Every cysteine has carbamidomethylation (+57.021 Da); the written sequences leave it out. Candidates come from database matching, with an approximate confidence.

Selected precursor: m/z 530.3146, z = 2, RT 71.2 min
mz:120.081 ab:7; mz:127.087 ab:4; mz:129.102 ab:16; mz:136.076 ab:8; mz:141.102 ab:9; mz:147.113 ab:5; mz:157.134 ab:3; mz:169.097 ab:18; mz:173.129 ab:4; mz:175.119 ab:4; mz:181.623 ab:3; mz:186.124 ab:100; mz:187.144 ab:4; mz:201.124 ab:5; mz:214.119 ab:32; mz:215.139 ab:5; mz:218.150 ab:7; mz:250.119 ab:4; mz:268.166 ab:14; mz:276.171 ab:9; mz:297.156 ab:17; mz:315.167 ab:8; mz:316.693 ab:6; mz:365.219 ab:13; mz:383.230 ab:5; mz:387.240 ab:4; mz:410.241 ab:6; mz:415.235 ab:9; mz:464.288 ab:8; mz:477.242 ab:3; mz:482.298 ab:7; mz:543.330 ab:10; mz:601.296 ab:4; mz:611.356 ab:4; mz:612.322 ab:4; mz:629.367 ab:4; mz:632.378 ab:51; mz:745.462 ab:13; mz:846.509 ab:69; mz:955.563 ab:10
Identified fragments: imm(F) at 120.081, internal PA-28 at 141.102, internal PA at 169.097, a2 at 186.124, internal TL-28 at 187.144, y2-17 at 201.124, b2 at 214.119, internal TL at 215.139, y2 at 218.150, y5^2 at 268.166, internal FK at 276.171, b3-18 at 297.156, b3 at 315.167, y6^2 at 316.693, y3 at 365.219, internal TLPA at 383.230, b4-18 at 410.241, internal PAVF at 415.235, y4 at 464.288, internal PAVFK at 543.330, y6 at 632.378, y7 at 745.462, y8 at 846.509
Suggested sequence: NVTLPAVFKA
Probability: 99%
Also possible: none close
Formula: C50H82N12O13 | Calculated mass: 1058.6124 Da | Precursor mass error: +2.1 ppm | Intensity explained: 82% | Bond coverage: 7 of 9 | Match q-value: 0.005 | Order not shown by the fragments: N1-V2, K9-A10

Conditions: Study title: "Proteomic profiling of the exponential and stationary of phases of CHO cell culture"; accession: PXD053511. Organism of origin: Cricetulus griseus. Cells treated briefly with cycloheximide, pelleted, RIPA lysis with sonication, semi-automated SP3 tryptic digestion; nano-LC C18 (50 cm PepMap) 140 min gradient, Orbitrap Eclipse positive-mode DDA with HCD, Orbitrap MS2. Experimental condition: strain: CHO-K1GS (non-antibody producing); material: cell pellet; medium: CD FortiCHO with 4 mM L-glutamine; treatment: cycloheximide before harvest; dose: 100 µg/ml for 5 min; time: 96 h (exponential phase). Digestion: trypsin. Acquisition details: instrument Orbitrap Eclipse, fragmentation HCD.